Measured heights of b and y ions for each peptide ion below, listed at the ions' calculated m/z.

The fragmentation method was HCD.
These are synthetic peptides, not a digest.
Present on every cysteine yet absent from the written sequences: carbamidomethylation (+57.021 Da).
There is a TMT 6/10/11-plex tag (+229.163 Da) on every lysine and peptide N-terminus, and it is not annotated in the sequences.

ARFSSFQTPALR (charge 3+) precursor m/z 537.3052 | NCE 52
	175.1190   100 <y1>
	228.6501   6 <y4++>
	229.1579   21 <b2++>
	288.2030   10 <y2>
	301.2073   19 <b1>
	302.6920   3 <b3++>
	346.2081   3 <b4++>
	359.2401   12 <y3>
	389.7241   15 <b5++>
	456.2929   30 <y4>
	457.3084   9 <b2>
	463.2583   11 <b6++>
	527.2876   16 <b7++>
	557.3406   5 <y5>
	577.8114   2 <b8++>
	685.3992   3 <y6>
	778.4409   3 <b5>
	832.4676   1 <y7>
	919.4996   1 <y8>
	925.5093   4 <b6>
	1006.5316   1 <y9>
	1053.5679   1 <b7>

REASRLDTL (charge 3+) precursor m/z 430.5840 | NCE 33
	132.1019   100 <y1>
	193.6393   50 <b1++>
	233.1496   30 <y2>
	258.1606   40 <b2++>
	415.2457   30 <b5++>
	471.7878   30 <b6++>
	529.3012   30 <b7++>
	775.4308   20 <y7>
	904.4734   10 <y8>

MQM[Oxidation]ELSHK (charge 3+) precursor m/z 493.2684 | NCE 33
	257.1710   89 <y2++>
	300.6870   50 <y3++>
	357.2290   16 <y4++>
	361.2107   5 <b1>
	376.2757   100 <y1>
	421.7503   3 <y5++>
	489.2693   16 <b2>
	513.3347   60 <y2>
	551.7648   1 <b7++>
	559.2973   2 <y7++>
	600.3667   62 <y3>
	636.3047   13 <b3>
	713.4507   12 <y4>
	765.3473   28 <b4>
	842.4933   3 <y5>
	878.4313   7 <b5>
	965.4634   6 <b6>